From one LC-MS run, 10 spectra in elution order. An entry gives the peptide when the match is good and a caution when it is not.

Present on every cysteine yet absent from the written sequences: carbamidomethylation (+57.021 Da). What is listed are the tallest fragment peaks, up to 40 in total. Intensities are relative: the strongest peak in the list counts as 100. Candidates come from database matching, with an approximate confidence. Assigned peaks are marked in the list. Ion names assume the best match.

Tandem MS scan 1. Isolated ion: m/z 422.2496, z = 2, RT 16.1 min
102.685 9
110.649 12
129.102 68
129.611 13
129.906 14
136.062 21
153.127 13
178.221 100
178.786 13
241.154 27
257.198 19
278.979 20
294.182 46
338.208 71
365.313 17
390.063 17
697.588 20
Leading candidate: not identified

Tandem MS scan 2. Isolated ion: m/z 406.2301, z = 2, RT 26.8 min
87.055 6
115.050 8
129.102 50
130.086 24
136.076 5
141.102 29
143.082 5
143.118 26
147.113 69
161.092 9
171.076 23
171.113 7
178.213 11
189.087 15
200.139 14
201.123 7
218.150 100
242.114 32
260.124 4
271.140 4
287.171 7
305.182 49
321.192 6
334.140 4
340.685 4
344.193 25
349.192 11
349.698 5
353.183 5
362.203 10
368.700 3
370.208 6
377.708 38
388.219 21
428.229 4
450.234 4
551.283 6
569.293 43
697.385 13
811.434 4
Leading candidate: no reliable match

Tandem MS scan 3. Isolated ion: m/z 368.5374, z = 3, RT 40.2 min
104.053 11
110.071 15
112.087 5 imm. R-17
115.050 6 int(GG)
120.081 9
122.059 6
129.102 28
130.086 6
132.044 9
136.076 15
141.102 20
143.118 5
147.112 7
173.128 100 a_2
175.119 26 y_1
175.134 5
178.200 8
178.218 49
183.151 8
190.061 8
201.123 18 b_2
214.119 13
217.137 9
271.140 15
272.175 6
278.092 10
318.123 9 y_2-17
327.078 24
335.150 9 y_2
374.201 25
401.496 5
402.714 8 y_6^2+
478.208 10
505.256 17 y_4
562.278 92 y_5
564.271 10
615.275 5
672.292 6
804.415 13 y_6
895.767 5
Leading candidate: SLVK(gg)GGLCR, 95%

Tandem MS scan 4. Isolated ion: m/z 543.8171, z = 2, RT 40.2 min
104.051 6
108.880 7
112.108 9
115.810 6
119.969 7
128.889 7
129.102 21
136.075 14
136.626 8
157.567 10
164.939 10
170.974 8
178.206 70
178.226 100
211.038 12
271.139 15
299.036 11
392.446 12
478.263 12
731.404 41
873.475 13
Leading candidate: unknown

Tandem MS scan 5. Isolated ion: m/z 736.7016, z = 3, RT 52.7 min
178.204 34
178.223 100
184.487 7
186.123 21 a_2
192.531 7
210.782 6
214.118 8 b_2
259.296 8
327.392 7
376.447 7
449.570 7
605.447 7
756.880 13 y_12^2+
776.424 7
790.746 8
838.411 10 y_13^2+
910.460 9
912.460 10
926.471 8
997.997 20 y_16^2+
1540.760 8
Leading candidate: NVATFYAQQGTLHEQK(gg)MK, 45%; or NVATFYAQQGTLHEQKMK(gg), 15%

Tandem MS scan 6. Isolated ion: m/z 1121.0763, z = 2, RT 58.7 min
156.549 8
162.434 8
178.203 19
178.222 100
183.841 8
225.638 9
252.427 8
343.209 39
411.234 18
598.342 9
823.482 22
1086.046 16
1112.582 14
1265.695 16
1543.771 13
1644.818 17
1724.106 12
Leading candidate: unidentified

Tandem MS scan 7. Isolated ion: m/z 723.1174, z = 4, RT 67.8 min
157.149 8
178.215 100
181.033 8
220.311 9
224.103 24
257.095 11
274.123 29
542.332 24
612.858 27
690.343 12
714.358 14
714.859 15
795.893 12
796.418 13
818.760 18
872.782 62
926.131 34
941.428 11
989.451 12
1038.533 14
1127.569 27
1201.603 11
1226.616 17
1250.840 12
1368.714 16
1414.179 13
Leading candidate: no reliable match

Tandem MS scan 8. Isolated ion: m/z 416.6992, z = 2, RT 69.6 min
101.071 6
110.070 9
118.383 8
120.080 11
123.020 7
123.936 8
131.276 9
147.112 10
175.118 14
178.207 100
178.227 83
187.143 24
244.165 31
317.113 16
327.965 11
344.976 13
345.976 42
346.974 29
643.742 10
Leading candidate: not identified

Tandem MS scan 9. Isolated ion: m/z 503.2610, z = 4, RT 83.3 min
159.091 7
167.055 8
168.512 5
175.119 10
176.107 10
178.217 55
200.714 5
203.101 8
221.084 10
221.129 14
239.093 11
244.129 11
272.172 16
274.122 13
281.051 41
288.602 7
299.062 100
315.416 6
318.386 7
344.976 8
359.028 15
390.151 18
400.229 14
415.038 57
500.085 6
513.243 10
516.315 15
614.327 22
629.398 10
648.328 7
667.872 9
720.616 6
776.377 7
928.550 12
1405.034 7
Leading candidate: no peptide assigned

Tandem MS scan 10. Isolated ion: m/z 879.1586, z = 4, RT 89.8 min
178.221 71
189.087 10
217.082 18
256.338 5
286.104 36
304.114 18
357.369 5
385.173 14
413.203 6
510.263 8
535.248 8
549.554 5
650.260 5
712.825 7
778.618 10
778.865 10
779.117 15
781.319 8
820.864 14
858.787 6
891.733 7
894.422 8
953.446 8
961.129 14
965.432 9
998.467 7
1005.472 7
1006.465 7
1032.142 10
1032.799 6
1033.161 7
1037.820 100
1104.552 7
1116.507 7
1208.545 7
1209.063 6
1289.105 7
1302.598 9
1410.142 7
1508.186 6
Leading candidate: unknown

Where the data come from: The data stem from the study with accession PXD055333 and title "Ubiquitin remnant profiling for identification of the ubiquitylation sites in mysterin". organism=Homo sapiens. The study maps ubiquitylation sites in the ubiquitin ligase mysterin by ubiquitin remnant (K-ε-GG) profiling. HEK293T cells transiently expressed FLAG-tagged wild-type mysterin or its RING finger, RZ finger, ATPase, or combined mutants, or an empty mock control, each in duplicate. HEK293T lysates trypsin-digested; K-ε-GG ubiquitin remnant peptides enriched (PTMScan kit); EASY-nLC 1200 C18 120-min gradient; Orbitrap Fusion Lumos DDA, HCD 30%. Conditions of this sample: strain: HEK293T; material: cells; genotype: mysterin wild type overexpression; extract: K-ε-GG ubiquitin remnant peptide enrichment. Peptides were generated by digestion with trypsin. Data were collected with HCD fragmentation on Orbitrap Fusion Lumos.